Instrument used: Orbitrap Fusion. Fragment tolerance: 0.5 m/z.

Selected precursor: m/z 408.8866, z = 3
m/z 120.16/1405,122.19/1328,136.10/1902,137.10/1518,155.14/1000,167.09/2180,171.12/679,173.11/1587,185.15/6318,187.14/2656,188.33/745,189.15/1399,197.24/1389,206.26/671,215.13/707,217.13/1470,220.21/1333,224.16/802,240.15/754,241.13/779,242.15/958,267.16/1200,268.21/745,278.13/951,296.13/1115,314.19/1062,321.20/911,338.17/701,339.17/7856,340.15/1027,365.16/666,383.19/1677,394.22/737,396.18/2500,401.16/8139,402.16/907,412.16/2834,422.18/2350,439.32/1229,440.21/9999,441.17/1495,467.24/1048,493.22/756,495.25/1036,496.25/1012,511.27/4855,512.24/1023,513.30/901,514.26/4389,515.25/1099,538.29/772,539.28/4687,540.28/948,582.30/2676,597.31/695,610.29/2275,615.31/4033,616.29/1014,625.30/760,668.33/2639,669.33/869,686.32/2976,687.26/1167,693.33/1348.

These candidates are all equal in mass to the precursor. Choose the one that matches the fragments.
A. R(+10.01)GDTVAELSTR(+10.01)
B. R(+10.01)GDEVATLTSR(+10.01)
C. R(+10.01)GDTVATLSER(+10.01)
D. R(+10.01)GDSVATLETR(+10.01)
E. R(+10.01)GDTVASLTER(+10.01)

Answer: C (R(+10.01)GDTVATLSER(+10.01)). In terms of matched b and y ions, the counts are 10 for A, 5 for B, 12 for C, 3 for D and 10 for E.

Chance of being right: 99%
Peak annotations: 167.09: y1-H2O | 185.15: y1 | 224.16: b2 | 296.13: y2-H2O | 314.19: y2 | 339.17: b3 | 383.19: y3-H2O | 401.16: y3 | 402.16: y3 isotope | 422.18: b4-H2O | 440.21: b4 | 441.17: b4 isotope | 514.26: y4 | 515.25: y4 isotope | 539.28: b5 | 540.28: b5 isotope | 597.31: y5-H2O | 610.29: b6 | 615.31: y5 | 616.29: y5 isotope | 686.32: y6 | 687.26: y6 isotope | 693.33: b7-H2O